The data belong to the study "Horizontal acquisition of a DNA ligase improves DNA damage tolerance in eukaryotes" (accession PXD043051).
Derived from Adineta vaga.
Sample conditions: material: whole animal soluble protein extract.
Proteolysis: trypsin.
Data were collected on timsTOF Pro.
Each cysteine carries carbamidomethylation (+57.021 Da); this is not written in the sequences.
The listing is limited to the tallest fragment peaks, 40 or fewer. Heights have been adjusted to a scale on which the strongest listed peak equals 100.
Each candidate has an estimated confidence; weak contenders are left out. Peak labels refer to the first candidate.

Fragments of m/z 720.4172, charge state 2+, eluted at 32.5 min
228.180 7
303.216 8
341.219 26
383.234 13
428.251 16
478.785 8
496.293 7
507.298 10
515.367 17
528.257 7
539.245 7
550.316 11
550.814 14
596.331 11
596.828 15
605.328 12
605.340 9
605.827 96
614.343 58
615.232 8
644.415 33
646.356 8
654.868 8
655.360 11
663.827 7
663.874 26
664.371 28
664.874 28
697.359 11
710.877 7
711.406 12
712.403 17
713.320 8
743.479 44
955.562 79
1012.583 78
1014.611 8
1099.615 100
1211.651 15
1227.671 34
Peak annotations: 303.22 (y2 +KR), 515.37 (y4 +LV), 644.42 (y5 +E), 743.48 (y6 +V), 955.56 (y8 +PD), 1012.58 (y9 +G), 1099.62 (y10 +S), 550.32 (y10++), 1227.67 (y11 +Q), 614.34 (y11++), 663.87 (y12++ +V), 341.22 (b3 +IVQ), 428.25 (b4 +S), 697.36 (b7 +GPD), 605.33 (y11-H2O++), 605.83 (y11-NH3++), 654.87 (y12-H2O++), 655.36 (y12-NH3++), 711.41 (prec-H2O++), 550.81 (y10++ iso1), 664.37 (y12++ iso1), 664.87 (y12++ iso2)
First choice: IVQSGPDVELVKR
Match confidence: confident, 99%
Modified residues: none
Error: +3.8 ppm
Cleavages seen: 9 of 12
Residues whose order the peaks leave open: P6-D7, L10-V11, K12-R13